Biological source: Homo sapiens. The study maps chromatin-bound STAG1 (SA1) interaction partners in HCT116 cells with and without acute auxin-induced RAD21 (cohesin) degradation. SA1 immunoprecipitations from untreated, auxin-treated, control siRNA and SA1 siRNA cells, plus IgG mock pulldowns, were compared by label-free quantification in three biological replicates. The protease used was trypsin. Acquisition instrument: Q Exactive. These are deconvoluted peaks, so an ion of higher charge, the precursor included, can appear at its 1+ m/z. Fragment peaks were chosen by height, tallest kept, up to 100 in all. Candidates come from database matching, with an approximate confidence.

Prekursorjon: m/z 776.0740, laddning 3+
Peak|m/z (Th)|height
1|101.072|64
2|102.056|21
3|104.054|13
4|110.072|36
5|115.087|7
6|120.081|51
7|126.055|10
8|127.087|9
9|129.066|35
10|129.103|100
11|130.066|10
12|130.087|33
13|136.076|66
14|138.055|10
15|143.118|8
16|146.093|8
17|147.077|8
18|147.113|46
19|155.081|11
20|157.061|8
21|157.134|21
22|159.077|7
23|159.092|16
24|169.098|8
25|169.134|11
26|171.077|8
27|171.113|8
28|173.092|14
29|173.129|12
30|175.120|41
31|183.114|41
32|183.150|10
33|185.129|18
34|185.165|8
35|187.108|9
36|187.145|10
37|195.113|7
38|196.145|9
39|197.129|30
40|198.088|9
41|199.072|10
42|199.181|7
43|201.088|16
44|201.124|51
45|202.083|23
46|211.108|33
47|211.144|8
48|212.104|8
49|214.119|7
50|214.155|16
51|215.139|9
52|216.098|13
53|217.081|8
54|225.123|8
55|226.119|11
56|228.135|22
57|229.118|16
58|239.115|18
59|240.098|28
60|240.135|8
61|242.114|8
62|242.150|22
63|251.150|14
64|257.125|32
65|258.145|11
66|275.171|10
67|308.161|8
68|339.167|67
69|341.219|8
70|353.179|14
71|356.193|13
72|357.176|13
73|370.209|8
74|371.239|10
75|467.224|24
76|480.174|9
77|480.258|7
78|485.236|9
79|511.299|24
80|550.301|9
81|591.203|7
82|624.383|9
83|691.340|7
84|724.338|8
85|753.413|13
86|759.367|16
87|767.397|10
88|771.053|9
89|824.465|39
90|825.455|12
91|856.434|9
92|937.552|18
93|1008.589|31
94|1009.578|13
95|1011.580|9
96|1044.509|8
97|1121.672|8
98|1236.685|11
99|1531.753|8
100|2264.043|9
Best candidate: EVQQIQSNYDIAIAELHVQK (99%)
Formula: C102H164N28O34; Monoisotopic mass: 2325.1965 Da; Bond coverage: 13 of 19; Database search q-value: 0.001; Organism: Homo sapiens; Precursor neutral mass: 2325.200 Da; Order not fixed by the main ion series: E1-V2, I5-Y9, H17-V18
Peak assignments:
101.072,Imm-Q
102.056,a1+
110.072,Imm-H
129.103,y1-H2O+
130.087,y1-NH3+
136.076,Imm-Y
147.113,y1+
201.124,a2+
211.108,b2-H2O+
229.118,b2+
258.145,y2-NH3+
275.171,y2+
339.167,b3-H2O+
356.193,internal VQQ
357.176,b3+
370.209,internal QQI
467.224,b4-H2O+
480.174,internal SNYD
485.236,b4+
511.299,y4+
624.383,y5+
753.413,y6+
824.465,y7+
856.434,y15-NH3++
937.552,y8+
1008.589,y9+
1121.672,y10+
1236.685,y11+